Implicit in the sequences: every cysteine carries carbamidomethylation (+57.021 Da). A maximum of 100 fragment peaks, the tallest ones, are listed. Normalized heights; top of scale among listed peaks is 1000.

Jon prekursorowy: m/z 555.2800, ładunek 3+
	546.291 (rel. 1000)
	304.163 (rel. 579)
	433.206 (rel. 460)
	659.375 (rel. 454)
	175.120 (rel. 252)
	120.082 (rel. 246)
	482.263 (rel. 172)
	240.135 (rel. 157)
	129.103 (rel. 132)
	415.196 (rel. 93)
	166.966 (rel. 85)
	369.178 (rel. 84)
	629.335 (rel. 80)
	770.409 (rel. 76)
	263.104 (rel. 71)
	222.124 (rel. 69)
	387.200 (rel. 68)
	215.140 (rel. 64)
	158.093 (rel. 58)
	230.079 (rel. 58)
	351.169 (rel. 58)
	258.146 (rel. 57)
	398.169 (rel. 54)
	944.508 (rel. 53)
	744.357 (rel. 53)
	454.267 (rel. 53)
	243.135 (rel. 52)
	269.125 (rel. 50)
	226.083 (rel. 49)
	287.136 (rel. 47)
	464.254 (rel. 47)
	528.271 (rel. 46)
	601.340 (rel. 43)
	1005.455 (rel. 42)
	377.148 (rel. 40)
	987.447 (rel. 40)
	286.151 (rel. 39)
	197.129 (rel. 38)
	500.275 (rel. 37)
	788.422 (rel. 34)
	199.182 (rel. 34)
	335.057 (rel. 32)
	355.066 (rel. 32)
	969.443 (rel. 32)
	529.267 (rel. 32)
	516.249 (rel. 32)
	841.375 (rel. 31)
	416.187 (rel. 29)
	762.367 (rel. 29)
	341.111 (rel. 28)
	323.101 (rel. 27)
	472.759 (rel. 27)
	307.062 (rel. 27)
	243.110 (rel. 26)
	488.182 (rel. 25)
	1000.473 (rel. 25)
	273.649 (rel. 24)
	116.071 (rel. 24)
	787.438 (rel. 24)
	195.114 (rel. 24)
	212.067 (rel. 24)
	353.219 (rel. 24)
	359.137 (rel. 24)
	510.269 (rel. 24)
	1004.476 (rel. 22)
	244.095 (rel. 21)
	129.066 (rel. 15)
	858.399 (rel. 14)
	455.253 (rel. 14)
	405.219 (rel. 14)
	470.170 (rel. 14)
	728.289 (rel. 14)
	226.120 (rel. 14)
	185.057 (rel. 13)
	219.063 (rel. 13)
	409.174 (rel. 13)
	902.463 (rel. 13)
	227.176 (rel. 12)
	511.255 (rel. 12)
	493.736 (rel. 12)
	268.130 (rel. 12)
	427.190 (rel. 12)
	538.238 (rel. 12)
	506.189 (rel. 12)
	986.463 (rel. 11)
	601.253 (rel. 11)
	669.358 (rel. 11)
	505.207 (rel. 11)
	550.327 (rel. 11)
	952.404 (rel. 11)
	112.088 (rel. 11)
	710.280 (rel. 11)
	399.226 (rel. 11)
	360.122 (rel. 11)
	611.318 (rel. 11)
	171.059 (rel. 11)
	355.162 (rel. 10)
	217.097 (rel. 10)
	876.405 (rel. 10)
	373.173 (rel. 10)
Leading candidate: EKEIFDNQ(deam)LLEER, 95%
Mods: deamidation on Q8
Chemical formula: C72H114N18O27
Theoretical neutral mass: 1662.8101 Da
Error: +4.9 ppm
Protein match: PWWP domain-containing DNA repair factor 3A (PWWP3A, Q2TAK8)
Precursor neutral mass: 1662.818 Da
Fragment ions:
- imm. R-NH3, 112.088
- imm. F, 120.082
- y1-NH3, 158.093
- y1, 175.120
- internal LL-CO, 199.182
- internal EI-CO, 215.140
- internal LL, 227.176
- internal DN, 230.079
- b2-H2O, 240.135
- internal EI, 243.135
- internal NQ(deam), 244.095
- b2, 258.146
- internal FD, 263.104
- y4++, 273.649
- y2-H2O, 286.151
- y2-NH3, 287.136
- y2, 304.163
- b3-H2O, 369.178
- b6-NH3++, 373.173
- internal FDN, 377.148
- y3-H2O, 415.196
- y3, 433.206
- b4-H2O, 482.263
- b4, 500.275
- internal FDNQ(deam), 506.189
- y4-NH3, 529.267
- y4, 546.291
- b5-H2O, 629.335
- y5, 659.375
- b6-H2O, 744.357
- b6, 762.367
- y6-H2O, 770.409
- y6, 788.422
- b7-H2O, 858.399
- b7, 876.405
- y7, 902.463
- b8-H2O, 987.447
- b8, 1005.455

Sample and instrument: The biological source of the sample is Homo sapiens. The digest was prepared with trypsin. Dissociation method: HCD.